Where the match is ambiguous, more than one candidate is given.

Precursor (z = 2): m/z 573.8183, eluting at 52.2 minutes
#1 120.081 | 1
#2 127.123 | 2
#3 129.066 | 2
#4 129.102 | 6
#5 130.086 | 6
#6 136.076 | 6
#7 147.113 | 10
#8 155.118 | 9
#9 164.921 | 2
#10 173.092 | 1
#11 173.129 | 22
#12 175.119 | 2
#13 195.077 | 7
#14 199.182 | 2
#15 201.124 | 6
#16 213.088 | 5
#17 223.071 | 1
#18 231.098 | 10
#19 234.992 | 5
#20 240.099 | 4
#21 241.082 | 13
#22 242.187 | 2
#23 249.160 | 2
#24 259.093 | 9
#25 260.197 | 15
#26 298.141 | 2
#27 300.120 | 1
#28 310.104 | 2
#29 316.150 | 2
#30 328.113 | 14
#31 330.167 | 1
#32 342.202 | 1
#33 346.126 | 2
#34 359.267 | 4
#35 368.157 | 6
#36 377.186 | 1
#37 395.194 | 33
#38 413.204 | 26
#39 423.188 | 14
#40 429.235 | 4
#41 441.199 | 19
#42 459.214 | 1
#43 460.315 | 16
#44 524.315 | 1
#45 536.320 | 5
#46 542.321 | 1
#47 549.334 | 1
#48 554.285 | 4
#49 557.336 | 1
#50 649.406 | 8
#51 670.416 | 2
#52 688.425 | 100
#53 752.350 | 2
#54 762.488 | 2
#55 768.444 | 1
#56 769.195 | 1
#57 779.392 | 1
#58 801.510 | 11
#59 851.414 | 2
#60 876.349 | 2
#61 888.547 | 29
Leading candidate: EESILDTVLK, very strong
Elemental formula: C50H87N11O19 | Theoretical neutral mass: 1145.6180 Da | Precursor mass error: +3.6 ppm | Precursor neutral mass: 1145.622 Da | Residues whose order the peaks leave open: L5-D6
Peaks accounted for: y1 147.113, y2 260.197, y3 359.267, y4 460.315, y6 688.425, y7 801.510, y8 888.547, b2 259.093, b3 346.126, b4 459.214, y1-H2O 129.102, y1-NH3 130.086, y2-H2O 242.187, y5-H2O 557.336, y6-H2O 670.416, b2-H2O 241.082, b3-H2O 328.113, b4-H2O 441.199, b5-H2O 554.285, a2 231.098, SI-CO internal 173.129, SI internal 201.124, DTV-H2O internal 298.141, DTV internal 316.150, ESI internal 330.167, ILD internal 342.202, SILD internal 429.235

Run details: The sample originates from Homo sapiens. Fragmentation technique: HCD.